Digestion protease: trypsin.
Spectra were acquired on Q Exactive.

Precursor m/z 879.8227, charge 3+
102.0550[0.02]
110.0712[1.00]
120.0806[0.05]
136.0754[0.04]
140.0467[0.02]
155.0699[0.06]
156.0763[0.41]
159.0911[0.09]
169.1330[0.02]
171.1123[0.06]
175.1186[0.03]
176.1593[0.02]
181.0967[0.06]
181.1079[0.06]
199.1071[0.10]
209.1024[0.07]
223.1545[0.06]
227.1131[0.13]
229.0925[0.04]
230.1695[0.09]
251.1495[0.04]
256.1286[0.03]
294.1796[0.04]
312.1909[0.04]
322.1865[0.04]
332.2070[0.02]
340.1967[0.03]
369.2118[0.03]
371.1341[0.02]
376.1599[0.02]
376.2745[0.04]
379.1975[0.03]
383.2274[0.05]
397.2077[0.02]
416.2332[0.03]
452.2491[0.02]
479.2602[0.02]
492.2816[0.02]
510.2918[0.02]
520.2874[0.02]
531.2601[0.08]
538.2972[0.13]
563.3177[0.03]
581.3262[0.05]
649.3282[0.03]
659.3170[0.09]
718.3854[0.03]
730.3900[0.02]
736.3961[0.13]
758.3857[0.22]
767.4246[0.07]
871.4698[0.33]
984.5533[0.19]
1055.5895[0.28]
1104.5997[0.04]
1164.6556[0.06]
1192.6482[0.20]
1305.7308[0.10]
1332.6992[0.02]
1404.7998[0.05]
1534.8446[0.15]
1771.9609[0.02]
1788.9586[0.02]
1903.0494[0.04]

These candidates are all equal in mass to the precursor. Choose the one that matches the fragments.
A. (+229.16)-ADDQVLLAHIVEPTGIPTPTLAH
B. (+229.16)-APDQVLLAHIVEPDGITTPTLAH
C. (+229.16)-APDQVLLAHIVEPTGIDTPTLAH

Best fit: A

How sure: 99%
Fragment matches:
* 156.0763 = y1
* 227.1131 = y2
* 340.1967 = y3
* 538.2972 = y5
* 736.3961 = y7
* 1104.5997 = y11
* 1332.6992 = y13
* 416.2332 = b2
* 531.2601 = b3
* 659.3170 = b4
* 758.3857 = b5
* 871.4698 = b6
* 984.5533 = b7
* 1055.5895 = b8
* 1192.6482 = b9
* 1305.7308 = b10
* 1404.7998 = b11
* 767.4246 = b12^2+
* 1788.9586 = b15
* 209.1024 = y2-H2O
* 322.1865 = y3-H2O
* 520.2874 = y5-H2O
* 718.3854 = y7-H2O
* 730.3900 = a5
* 1164.6556 = a9
* 171.1123 = int(GI)
* 181.0967 = int(PT-H2O)
* 199.1071 = int(PT)
* 223.1545 = int(HI-CO)
* 251.1495 = int(HI)
* 256.1286 = int(PTG)
* 294.1796 = int(IPT-H2O)
* 312.1909 = int(IPT)
* 369.2118 = int(PTGI)
* 383.2274 = int(PTLA)
* 397.2077 = int(PTPT)
* 479.2602 = int(HIVE)
* 510.2918 = int(PTPTL)
* 581.3262 = int(PTPTLA)
* 102.0550 = imm(E)
* 110.0712 = imm(H)
* 230.1695 = tag ion